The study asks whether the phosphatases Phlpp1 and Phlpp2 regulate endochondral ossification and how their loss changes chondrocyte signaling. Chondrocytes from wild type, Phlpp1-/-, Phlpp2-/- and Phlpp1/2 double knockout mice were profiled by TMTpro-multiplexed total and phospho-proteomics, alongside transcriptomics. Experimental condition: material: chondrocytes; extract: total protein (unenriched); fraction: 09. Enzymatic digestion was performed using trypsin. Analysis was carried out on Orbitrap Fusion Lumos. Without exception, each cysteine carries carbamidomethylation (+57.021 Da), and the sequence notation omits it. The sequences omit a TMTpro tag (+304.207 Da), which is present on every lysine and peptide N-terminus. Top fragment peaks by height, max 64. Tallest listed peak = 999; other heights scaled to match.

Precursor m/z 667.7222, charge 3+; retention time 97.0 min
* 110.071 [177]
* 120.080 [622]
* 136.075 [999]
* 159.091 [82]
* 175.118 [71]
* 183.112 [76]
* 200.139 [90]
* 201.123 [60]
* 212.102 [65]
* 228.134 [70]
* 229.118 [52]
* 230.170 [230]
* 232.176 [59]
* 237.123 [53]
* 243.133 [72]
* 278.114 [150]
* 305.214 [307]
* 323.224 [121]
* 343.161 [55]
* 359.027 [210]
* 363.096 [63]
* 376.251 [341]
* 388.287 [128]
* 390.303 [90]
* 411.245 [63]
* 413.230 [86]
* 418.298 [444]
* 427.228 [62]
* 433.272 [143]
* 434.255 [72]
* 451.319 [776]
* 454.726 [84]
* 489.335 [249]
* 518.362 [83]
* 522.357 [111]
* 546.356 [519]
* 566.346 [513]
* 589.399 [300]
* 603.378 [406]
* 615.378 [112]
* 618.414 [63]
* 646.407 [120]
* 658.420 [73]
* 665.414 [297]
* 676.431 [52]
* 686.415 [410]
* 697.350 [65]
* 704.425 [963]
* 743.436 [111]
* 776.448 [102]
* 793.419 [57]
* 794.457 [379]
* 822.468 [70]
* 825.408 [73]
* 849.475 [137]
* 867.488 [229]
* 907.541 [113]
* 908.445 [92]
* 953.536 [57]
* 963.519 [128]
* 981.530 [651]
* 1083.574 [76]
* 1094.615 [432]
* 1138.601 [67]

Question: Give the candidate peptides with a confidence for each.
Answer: {"IANTYNLIEVDK": 0.99}

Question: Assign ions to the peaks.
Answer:
136.075: imm. Y
200.139: int(NL-CO)
201.123: int(EV-CO)
228.134: int(NL)
229.118: int(EV)
243.133: int(IE)
278.114: int(YN)
305.214: tag ion
390.303: a1
418.298: b1
451.319: y1
489.335: b2
566.346: y2
603.378: b3
665.414: y3
676.431: a4
686.415: b4-H2O
704.425: b4
776.448: y4-H2O
794.457: y4
849.475: b5-H2O
867.488: b5
907.541: y5
953.536: a6
963.519: b6-H2O
981.530: b6
1094.615: b7

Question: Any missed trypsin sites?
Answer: Count: 0.

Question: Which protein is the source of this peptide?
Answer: Kelch-like protein 9 (Klhl9, Q6ZPT1), residues 160 to 171.